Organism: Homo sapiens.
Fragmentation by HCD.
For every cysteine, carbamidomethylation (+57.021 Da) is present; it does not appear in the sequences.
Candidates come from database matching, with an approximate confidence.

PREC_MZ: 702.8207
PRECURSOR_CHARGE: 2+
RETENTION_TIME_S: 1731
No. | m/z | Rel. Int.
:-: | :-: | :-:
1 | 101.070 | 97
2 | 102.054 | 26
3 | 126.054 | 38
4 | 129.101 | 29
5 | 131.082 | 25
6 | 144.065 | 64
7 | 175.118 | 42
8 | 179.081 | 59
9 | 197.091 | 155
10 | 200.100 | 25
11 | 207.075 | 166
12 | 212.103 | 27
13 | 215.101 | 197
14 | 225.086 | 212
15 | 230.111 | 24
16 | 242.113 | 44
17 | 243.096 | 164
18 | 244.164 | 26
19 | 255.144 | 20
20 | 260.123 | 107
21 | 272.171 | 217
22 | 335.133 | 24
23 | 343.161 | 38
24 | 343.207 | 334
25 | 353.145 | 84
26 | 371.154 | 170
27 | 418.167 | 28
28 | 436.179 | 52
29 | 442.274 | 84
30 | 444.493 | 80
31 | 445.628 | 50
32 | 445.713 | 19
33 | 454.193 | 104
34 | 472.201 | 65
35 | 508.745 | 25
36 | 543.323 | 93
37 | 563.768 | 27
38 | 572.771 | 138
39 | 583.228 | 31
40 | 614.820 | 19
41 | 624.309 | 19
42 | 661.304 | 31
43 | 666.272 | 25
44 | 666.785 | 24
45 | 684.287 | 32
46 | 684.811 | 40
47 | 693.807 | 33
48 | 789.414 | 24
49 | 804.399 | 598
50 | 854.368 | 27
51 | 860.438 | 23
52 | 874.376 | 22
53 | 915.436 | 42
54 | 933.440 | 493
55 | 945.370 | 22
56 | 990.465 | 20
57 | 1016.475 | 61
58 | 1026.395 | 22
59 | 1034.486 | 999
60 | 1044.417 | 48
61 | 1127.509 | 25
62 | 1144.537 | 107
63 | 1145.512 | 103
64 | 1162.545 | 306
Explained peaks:
y1: 175.118
y2: 272.171
y3: 343.207
y4: 442.274
y5: 543.323
y7: 804.399
y8: 933.440
y9: 1034.486
y10: 1162.545
b2: 243.096
b3: 371.154
b4: 472.201
y2-NH3: 255.144
y8-H2O: 915.436
y9-H2O: 1016.475
y9-H2O++: 508.745
y10-H2O: 1144.537
y10-NH3: 1145.512
y10-H2O++: 572.771
b2-H2O: 225.086
b3-H2O: 353.145
b4-H2O: 454.193
b5-H2O: 583.228
b9-H2O: 1044.417
a1: 144.065
a2: 215.101
a3: 343.161
internal-AQ: 200.100
internal-QT-H2O: 212.103
internal-QT: 230.111
immonium Q: 101.070
immonium E: 102.054
Candidate: (ac)-EAQTETCTVAPR
Estimated confidence: very strong
Other possibilities: nothing close
Modified residues: acetylation on the N-terminus | Organism: Homo sapiens | Measured neutral mass: 1403.627 Da | Order taken from the database: E1-A2, T6-C7